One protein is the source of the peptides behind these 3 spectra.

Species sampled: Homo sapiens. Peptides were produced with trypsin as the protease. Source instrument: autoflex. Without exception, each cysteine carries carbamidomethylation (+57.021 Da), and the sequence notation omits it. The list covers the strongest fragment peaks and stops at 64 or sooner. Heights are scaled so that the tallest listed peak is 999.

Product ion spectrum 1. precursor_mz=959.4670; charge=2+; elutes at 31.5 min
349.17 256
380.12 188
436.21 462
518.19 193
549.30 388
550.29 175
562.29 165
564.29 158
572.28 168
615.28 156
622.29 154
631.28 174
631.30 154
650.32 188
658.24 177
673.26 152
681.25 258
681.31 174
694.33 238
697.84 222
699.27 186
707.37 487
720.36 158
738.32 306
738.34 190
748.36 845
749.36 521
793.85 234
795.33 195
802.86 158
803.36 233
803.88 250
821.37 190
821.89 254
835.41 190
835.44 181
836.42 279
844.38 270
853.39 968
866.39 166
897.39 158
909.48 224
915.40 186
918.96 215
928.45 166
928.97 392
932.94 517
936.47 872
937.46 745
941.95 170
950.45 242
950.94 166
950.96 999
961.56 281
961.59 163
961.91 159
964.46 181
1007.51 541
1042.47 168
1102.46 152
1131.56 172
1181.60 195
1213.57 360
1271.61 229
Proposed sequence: LVTEM[Oxidation]GTYATQSALSSSR (99%)
Matched peaks: 950.96 (prec-NH3²⁺) | 853.39 (y16²⁺) | 936.47 (y9) | 748.36 (b7) | 1007.51 (y10) | 707.37 (y7) | 436.21 (y4) | 549.30 (y5) | 844.38 (y16-H2O²⁺) | 950.45 (prec-H2O²⁺) | 793.85 (y15-H2O²⁺) | 803.36 (y15²⁺ isotope) | 1271.61 (y12) | 738.34 (y14²⁺) | 964.46 (b9-H2O) | 572.28 (b5-H2O) | 720.36 (a7) | 802.86 (y15²⁺)

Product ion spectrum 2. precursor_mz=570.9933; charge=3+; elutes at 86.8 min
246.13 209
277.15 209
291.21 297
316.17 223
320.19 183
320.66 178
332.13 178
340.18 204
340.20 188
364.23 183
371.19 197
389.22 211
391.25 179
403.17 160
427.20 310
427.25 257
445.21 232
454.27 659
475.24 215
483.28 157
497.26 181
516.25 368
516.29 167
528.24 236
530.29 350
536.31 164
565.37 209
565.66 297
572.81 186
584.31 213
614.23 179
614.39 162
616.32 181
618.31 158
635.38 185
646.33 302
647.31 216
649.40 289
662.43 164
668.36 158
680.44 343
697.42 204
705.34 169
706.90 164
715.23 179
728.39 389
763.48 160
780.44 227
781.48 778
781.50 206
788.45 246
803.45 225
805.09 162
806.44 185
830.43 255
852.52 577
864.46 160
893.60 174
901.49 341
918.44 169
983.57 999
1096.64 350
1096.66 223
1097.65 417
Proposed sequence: VAEAMLLMATILHLGK (99%)
Matched peaks: 983.57 (y9) | 454.27 (y4) | 852.52 (y8) | 728.39 (b7) | 680.44 (y6) | 445.21 (int. EAML) | 316.17 (int. AML) | 1096.66 (y10) | 781.50 (y7) | 697.42 (y13-H2O²⁺) | 371.19 (b4) | 806.44 (y15²⁺) | 391.25 (y7²⁺) | 763.48 (y7-H2O) | 483.28 (y9-H2O²⁺)

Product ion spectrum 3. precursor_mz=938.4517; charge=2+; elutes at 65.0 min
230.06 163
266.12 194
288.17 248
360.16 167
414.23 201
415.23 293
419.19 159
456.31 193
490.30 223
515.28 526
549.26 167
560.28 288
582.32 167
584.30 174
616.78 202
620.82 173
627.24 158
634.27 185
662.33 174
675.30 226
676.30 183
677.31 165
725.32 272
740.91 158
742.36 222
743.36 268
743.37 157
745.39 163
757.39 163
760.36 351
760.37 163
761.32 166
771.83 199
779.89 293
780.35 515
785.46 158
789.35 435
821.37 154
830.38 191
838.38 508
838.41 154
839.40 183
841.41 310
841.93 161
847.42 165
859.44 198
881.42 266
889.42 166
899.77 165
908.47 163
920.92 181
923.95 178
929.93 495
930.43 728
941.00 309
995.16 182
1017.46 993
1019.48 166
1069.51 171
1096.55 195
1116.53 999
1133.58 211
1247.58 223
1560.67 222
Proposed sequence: VTVNTNMVDLNDYLQH (99%)
Matched peaks: 1116.53 (y9) | 1017.46 (y8) | 930.43 (prec-NH3²⁺ isotope) | 515.28 (b5) | 780.35 (y13-NH3²⁺) | 838.38 (y14²⁺) | 929.93 (prec-NH3²⁺) | 789.35 (y6) | 760.36 (b7) | 841.41 (b8-H2O) | 560.28 (y4) | 675.30 (y5) | 1247.58 (y10) | 742.36 (b7-H2O) | 414.23 (b4) | 859.44 (b8) | 266.12 (y2-H2O) | 1069.51 (b10-H2O)

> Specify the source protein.
Coatomer subunit beta (COPB1, P53618).

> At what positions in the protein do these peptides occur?
LVTEMGTYATQSALSSSR (514-531), VAEAMLLMATILHLGK (582-597), VTVNTNMVDLNDYLQH (853-868).

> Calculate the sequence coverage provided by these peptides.
Of 953 residues, they cover 50 (5%).